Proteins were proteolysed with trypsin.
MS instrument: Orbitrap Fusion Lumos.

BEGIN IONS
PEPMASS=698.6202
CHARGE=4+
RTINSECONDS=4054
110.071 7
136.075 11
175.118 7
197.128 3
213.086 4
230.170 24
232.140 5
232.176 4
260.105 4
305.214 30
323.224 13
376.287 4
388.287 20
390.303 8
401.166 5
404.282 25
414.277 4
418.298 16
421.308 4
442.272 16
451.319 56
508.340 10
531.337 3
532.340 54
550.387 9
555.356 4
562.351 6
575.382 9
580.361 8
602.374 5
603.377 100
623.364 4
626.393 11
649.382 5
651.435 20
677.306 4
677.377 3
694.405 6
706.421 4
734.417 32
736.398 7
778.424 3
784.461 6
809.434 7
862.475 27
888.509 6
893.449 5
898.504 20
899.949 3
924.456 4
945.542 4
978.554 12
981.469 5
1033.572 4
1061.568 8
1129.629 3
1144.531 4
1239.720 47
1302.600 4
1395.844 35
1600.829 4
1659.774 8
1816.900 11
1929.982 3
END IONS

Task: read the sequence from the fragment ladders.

The precursor at m/z 698.6202 with charge 4+ has a neutral mass of 2790.452 Da.

y ions read from the C-terminal end; the starting point is water plus a proton (19.018):
y1 451.319: +432.301 = K(+304.21)
y2 580.361: +129.042 = E
y3 694.405: +114.044 = N
y4 809.434: +115.029 = D
y5 924.456: +115.022 = D
y(n) 1600.829: +676.373 = a gap that this step does not resolve
y(n) 1816.900: +216.071 = possibly D + T, or E + S (order not shown)
y(n) 1929.982: +113.082 = L/I
MH+ - last y ion: 861.48 = a gap that this step does not resolve

Stepping through the b ions from the N-terminus, beginning from a proton (1.007):
b1 404.282: +403.275 = V with the terminal +304.21
b2 532.340: +128.058 = Q
b3 603.377: +71.037 = A
b4 734.417: +131.040 = M
b5 862.475: +128.058 = Q

What the steps support is (+304.21)-VQAMQL[216.071 Da][676.373 Da]DDNEK(+304.21); they leave the rest open. Any L could be I.

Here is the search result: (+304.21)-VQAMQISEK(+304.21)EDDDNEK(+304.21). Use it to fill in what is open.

216.071 Da is SE, whose residues add up to 216.075.
676.373 Da is K(+304.21)ED, whose residues add up to 676.372.
Peptide mass: 2790.453 Da (calculated).

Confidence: 99%
Peak identities:
MQ internal: 260.11
intact tag: 305.21
a1: 376.29
b1: 404.28
y1: 451.32
b2: 532.34
y2-H2O: 562.35
a3: 575.38
y2: 580.36
b3: 603.38
SEK(+304.21) internal: 649.38
y3-NH3: 677.38
y3: 694.41
a4: 706.42
b4: 734.42
SEK(+304.21)E internal: 778.42
y4: 809.43
b5: 862.48
y10-H2O++: 899.95
y5: 924.46
y8: 1600.83
y10: 1816.90
y11: 1929.98